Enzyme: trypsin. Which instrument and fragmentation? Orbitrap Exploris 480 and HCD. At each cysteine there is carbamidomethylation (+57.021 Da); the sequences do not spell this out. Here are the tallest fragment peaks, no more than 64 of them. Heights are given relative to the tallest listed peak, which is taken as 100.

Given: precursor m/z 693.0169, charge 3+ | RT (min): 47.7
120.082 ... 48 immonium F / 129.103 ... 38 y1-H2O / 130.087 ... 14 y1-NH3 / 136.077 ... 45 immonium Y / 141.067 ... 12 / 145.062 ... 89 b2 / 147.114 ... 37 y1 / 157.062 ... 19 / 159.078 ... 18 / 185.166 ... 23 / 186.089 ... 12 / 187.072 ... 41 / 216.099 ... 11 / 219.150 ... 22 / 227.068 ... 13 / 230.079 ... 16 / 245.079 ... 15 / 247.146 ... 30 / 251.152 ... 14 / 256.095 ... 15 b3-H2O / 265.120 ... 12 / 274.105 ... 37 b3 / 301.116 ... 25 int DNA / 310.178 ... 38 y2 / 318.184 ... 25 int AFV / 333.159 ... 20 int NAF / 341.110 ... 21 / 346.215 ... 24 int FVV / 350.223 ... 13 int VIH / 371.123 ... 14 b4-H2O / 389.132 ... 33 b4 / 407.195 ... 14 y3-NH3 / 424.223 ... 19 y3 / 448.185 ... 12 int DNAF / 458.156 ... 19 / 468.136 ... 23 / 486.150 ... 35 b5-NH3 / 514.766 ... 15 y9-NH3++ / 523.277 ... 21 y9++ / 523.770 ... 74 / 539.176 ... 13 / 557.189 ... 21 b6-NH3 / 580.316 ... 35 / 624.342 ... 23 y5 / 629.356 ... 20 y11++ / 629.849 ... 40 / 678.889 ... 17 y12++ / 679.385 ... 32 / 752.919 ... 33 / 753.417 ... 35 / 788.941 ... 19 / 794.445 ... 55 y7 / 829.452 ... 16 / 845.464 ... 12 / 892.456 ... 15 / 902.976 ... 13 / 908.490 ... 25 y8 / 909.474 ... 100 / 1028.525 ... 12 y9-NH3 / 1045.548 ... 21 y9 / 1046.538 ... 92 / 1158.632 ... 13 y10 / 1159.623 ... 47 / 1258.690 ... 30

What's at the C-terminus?
K, that is, lysine.

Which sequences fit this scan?
SGEDNAFVVIHNGIVTNYK (99%)